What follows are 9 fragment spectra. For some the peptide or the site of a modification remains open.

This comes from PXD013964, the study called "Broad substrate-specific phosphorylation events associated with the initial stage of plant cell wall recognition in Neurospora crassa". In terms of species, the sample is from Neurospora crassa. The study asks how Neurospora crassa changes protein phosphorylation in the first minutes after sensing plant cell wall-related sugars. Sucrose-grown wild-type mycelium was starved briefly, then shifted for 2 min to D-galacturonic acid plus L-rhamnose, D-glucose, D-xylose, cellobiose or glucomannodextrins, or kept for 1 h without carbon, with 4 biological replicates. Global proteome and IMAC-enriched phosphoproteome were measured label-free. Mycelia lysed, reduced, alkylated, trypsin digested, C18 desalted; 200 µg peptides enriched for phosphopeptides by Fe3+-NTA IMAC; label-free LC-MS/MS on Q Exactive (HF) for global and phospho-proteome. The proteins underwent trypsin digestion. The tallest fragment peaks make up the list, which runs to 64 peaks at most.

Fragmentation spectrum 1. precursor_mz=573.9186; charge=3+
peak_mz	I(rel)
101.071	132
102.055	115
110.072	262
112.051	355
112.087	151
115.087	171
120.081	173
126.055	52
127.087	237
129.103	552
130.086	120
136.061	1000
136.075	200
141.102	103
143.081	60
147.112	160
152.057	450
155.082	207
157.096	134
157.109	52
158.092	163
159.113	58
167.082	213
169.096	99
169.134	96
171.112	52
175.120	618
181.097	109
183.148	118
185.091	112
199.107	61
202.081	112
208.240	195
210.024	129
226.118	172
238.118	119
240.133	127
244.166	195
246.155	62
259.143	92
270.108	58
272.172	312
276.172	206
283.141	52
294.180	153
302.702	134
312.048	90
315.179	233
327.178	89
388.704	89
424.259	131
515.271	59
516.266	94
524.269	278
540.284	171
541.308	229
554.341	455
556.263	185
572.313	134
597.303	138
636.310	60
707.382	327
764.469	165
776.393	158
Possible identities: not identified
Precursor neutral mass: 1718.734 Da

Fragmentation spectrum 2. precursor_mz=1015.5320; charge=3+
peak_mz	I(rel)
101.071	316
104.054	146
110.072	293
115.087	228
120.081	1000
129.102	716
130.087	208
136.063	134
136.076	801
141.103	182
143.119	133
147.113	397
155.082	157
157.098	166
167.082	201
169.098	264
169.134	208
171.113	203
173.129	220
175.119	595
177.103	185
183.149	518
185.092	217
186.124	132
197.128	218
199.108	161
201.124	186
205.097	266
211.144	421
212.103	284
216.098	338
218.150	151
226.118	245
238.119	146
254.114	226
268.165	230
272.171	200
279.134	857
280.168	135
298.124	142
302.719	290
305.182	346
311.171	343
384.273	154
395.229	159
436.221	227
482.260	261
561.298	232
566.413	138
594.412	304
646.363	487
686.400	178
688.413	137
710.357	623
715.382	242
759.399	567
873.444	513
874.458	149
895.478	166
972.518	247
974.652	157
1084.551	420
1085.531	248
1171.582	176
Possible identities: {"VKRPIPLGIQTNGINTASPNSAS(ph)PLMSAK isolated at M+2": "moderate, 80%"}
Precursor neutral mass: 3043.574 Da (M+2 peak)
Peak labels: 147.113 is y1, 218.150 is y2, 305.182 is y3, 436.221 is y4, 646.363 is y6, 384.273 is b3, 594.412 is b5, 974.652 is b9, 129.102 is y1-H2O, 130.087 is y1-NH3, 201.124 is y2-NH3, 715.382 is y7-H3PO4, 873.444 is y9-H3PO4, 1084.551 is y11-H3PO4, 1171.582 is y12-H3PO4, 211.144 is b2-NH3, 566.413 is a5, 268.165 is internal-PLG, 101.071 is immonium Q, 104.054 is immonium M

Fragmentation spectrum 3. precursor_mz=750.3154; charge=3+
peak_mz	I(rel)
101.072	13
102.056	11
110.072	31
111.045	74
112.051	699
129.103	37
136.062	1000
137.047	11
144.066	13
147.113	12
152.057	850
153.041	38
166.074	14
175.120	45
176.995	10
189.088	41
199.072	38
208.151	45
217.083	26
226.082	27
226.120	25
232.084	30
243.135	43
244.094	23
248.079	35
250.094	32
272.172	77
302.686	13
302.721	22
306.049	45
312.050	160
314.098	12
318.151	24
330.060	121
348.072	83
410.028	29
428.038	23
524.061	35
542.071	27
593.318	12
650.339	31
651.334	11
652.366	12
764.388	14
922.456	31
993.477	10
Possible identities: {"DTDQQS(ph)EVGTNAGTNGPSHPR isolated at M+1": "low, 50%", "DTDQQSEVGT(ph)NAGTNGPSHPR isolated at M+1": "very low, 35%"}
Localization is not certain.
From protein: Acetylserotonin methytransferase-like protein (NCU03132, Q7SDV8)
Precursor neutral mass: 2247.924 Da (M+1 peak)
Peak labels (best match): 175.120 is y1, 272.172 is y2, 593.318 is y5, 650.339 is y6, 764.388 is y7, 922.456 is y9, 993.477 is y10, 217.083 is b2, 199.072 is b2-H2O, 314.098 is b3-H2O, 189.088 is a2, 101.072 is immonium Q, 102.056 is immonium E, 110.072 is immonium H

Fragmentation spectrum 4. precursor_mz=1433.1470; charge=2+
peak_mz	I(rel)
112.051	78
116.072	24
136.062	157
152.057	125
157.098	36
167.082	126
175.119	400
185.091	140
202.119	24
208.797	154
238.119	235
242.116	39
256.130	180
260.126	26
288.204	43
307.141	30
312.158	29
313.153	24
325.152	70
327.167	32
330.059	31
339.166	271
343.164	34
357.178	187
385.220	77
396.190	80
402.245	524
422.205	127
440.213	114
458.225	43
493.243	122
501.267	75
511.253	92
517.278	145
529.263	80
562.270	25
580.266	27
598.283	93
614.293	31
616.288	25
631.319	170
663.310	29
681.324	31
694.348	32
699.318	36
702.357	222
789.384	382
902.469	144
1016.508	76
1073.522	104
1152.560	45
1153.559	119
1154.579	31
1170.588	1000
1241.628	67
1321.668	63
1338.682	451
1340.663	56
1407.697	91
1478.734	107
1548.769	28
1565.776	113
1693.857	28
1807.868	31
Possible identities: {"PSATTASTNGANGASAS(ph)PAPGNLSANDNIR isolated at M+1": "high, 95%"}
Mods: phosphorylation on S17
From protein: Probable ATP-citrate synthase subunit 1 (B14D6.310, Q8X097)
Precursor neutral mass: 2864.279 Da (M+1 peak)
Order taken from the database: P1-S2, T8-S17
Peak labels: 175.119 is y1, 288.204 is y2, 402.245 is y3, 517.278 is y4, 631.319 is y5, 702.357 is y6, 789.384 is y7, 902.469 is y8, 1016.508 is y9, 1073.522 is y10, 1170.588 is y11, 1241.628 is y12, 1338.682 is y13, 185.091 is b2, 256.130 is b3, 357.178 is b4, 458.225 is b5, 529.263 is b6, 616.288 is b7, 385.220 is y3-NH3, 614.293 is y5-NH3, 1152.560 is y11-H2O, 1153.559 is y11-NH3, 1321.668 is y13-NH3, 1407.697 is y14-H3PO4, 1478.734 is y15-H3PO4, 1565.776 is y16-H3PO4, 1693.857 is y18-H3PO4, 1807.868 is y19-H3PO4, 167.082 is b2-H2O, 238.119 is b3-H2O, 339.166 is b4-H2O, 440.213 is b5-H2O, 511.253 is b6-H2O, 598.283 is b7-H2O, 157.098 is a2, 501.267 is a6, 242.116 is internal-SAT-H2O, 260.126 is internal-SAT, 343.164 is internal-DNI

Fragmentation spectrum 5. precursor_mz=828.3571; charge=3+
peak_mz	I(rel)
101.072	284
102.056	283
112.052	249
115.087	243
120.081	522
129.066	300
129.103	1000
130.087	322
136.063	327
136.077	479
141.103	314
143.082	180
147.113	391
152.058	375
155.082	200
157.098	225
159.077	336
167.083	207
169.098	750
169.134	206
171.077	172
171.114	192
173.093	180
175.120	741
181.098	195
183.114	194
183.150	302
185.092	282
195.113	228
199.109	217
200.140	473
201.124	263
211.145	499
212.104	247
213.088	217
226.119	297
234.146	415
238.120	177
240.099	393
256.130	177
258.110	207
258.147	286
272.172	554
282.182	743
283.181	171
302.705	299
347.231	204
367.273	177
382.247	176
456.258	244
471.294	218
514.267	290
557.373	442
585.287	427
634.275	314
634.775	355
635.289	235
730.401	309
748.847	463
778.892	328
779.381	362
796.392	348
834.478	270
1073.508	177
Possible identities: {"KATVGQNNGS(ph)EDGET(ph)GGYPIISK isolated at M+1": "low, 40%", "KAT(ph)VGQNNGSEDGET(ph)GGYPIISK isolated at M+1": "very low, 20%", "KAT(ph)VGQNNGS(ph)EDGETGGYPIISK isolated at M+1": "very low, 15%", "KAT(ph)VGQNN(deam)GS(ph)EDGETGGYPIISK": "very low, 5%"}
From protein: choline-phosphate cytidylyltransferase (NCU03880, Q7RXH0)
Precursor neutral mass: 2482.049 Da (M+1 peak)
Peak labels (best match): 147.113 is y1, 234.146 is y2, 347.231 is y3, 557.373 is y5, 834.478 is y8, 200.140 is b2, 129.103 is y1-H2O, 130.087 is y1-NH3, 183.114 is b2-NH3, 283.181 is b3-H2O, 382.247 is b4-H2O, 796.392 is b8-NH3, 101.072 is immonium Q, 102.056 is immonium E, 136.077 is immonium Y

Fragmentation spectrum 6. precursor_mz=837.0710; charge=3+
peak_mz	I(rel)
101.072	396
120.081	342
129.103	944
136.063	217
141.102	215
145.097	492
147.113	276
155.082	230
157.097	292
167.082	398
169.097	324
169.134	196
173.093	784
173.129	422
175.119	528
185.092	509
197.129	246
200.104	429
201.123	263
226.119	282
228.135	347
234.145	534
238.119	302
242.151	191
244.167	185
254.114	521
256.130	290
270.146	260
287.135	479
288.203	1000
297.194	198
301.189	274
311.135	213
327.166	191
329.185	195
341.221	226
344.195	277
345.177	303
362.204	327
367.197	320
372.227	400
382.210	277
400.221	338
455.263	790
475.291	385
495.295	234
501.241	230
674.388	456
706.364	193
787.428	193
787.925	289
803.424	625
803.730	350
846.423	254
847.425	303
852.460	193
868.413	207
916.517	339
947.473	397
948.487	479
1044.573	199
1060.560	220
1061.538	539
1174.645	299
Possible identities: {"SPSISVGGGGS(ph)PSAATAQLEAQLQSK isolated at M+1": "very low, 25%", "SPSISVGGGGSPSAAT(ph)AQLEAQLQSK isolated at M+1": "very low, 20%", "S(ph)PSISVGGGGSPSAATAQLEAQLQSK isolated at M+1": "very low, 15%", "SPS(ph)ISVGGGGSPSAATAQLEAQLQSK isolated at M+1": "very low, 10%"}
Localization is not certain.
Precursor neutral mass: 2508.191 Da (M+1 peak)
Peak labels (best match): 147.113 is y1, 234.145 is y2, 362.204 is y3, 475.291 is y4, 674.388 is y6, 803.424 is y7, 916.517 is y8, 1044.573 is y9, 185.092 is b2, 129.103 is y1-H2O, 344.195 is y3-H2O, 345.177 is y3-NH3, 173.093 is y3-NH3++, 329.185 is y6-NH3++, 167.082 is b2-H2O, 254.114 is b3-H2O, 367.197 is b4-H2O, 868.413 is b11-H3PO4, 157.097 is a2, 238.119 is internal-PSA-H2O, 256.130 is internal-PSA, 327.166 is internal-PSAA, 101.072 is immonium Q

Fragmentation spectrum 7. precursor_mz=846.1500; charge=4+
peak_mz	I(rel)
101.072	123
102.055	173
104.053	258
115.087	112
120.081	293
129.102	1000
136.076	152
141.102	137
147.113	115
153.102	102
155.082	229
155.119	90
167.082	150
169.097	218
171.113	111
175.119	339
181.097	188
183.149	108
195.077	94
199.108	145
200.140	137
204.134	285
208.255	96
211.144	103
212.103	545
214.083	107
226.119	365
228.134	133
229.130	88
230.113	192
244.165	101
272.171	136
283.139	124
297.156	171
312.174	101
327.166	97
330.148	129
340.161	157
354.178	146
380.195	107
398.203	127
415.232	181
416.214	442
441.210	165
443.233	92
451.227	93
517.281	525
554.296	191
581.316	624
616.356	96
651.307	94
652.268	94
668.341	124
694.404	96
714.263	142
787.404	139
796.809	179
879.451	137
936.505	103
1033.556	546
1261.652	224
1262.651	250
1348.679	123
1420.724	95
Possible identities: none found
Precursor neutral mass: 3380.571 Da

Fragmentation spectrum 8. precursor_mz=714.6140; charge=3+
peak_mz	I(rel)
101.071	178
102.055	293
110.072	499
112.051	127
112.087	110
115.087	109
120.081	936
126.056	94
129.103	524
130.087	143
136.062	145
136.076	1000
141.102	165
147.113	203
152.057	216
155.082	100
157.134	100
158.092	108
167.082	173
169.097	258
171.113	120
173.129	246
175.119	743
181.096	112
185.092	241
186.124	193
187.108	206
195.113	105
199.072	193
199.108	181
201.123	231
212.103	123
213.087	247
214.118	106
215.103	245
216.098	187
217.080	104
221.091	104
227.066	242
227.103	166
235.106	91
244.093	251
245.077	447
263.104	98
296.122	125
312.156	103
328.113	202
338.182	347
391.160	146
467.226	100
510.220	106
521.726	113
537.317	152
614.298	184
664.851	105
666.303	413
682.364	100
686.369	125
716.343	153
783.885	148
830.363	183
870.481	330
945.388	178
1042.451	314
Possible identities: {"NEFTS(ph)PEVDPDDTFEYR isolated at M+1": "moderate, 65%", "N(deam)EFTS(ph)PEVDPDDTFEYR": "very low, 20%", "NEFT(ph)SPEVDPDDTFEYR isolated at M+1": "very low, 10%"}
From protein: Peptidase S59 domain-containing protein (NCU04784, Q7S6Q1)
Precursor neutral mass: 2140.820 Da (M+1 peak)
Peak labels (best match): 175.119 is y1, 338.182 is y2, 467.226 is y3, 614.298 is y4, 830.363 is y6, 945.388 is y7, 1042.451 is y8, 521.726 is y8++, 244.093 is b2, 391.160 is b3, 158.092 is y1-NH3, 227.066 is b2-NH3, 216.098 is a2, 312.156 is internal-VDP, 328.113 is internal-DPD, 102.055 is immonium E, 112.087 is immonium R-NH3, 120.081 is immonium F, 136.076 is immonium Y

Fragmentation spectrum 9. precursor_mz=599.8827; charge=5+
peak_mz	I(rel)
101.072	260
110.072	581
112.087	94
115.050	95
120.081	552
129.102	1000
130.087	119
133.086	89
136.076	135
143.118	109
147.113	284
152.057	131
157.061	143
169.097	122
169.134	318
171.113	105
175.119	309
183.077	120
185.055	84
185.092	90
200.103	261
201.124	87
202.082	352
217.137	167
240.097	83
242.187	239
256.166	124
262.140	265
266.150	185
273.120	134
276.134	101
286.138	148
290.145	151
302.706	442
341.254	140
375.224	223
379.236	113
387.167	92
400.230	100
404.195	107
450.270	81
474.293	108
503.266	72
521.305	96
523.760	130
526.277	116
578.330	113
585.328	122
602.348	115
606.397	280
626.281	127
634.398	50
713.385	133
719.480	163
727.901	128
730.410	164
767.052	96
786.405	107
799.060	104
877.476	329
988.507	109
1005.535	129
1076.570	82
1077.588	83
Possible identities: {"SNAQT(ph)PSDLRGESPSRHPTEAAVNGHAK isolated at M+1": "very low, 30%", "SNAQTPSDLRGES(ph)PSRHPTEAAVNGHAK isolated at M+1": "very low, 20%", "SNAQTPS(ph)DLRGESPSRHPTEAAVNGHAK isolated at M+1": "very low, 5%"}
Localization is not certain.
Precursor neutral mass: 2994.377 Da (M+1 peak)
Peak labels (best match): 147.113 is y1, 526.277 is y5, 786.405 is y15++, 202.082 is b2, 273.120 is b3, 129.102 is y1-H2O, 130.087 is y1-NH3, 201.124 is y2-NH3, 185.055 is b2-NH3, 101.072 is immonium Q, 110.072 is immonium H, 112.087 is immonium R-NH3